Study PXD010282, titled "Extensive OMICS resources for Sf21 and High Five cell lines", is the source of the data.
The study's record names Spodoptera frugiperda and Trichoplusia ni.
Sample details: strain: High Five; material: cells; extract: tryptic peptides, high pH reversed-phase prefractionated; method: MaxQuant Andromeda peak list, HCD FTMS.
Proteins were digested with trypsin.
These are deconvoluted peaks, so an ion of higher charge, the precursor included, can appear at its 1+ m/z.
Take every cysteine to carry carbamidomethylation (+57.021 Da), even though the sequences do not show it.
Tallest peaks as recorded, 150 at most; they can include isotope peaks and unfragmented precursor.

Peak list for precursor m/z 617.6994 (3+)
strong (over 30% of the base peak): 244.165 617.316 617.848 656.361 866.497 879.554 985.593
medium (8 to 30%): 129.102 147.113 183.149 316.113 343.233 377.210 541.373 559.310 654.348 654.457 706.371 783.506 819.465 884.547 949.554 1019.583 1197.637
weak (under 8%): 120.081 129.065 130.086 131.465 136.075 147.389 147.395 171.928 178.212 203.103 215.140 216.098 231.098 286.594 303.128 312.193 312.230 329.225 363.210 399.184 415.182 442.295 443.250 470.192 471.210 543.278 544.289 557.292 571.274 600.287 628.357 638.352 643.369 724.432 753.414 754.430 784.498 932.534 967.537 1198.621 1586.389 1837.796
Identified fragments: [(129.10, "y(1)-H2O"), (130.09, "y(1)-NH3"), (147.11, "y(1)"), (203.10, "int TT"), (215.14, "int IT"), (231.10, "int TE"), (244.17, "y(2)"), (312.19, "int PIT"), (312.23, "int IVV"), (316.11, "int GEE"), (343.23, "y(3)"), (377.21, "b(7)^2"), (415.18, "int GEEV"), (443.25, "int TEIV"), (541.37, "y(5)"), (557.29, "b(5)"), (638.35, "b(6)-H2O"), (654.46, "y(6)"), (656.36, "b(6)"), (753.41, "b(7)"), (866.50, "b(8)"), (884.55, "y(8)"), (967.54, "b(9)"), (985.59, "y(9)"), (1197.64, "b(11)")]
Matches:
1) IKGEEVPITTEIVVVPK	0.99
Modified residues: none
Molecular formula: C85H147N19O26
Matched intensity: 49%
Bond coverage: 10 of 16
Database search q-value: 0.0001
Protein match: DNA-directed RNA polymerase subunit beta (LOC113494851, A0A7E5VLE3)
Residues: 586-602
Species: Trichoplusia ni
Neutral mass: 1850.076 Da
Order not shown by the fragments: I1-E5, T10-E11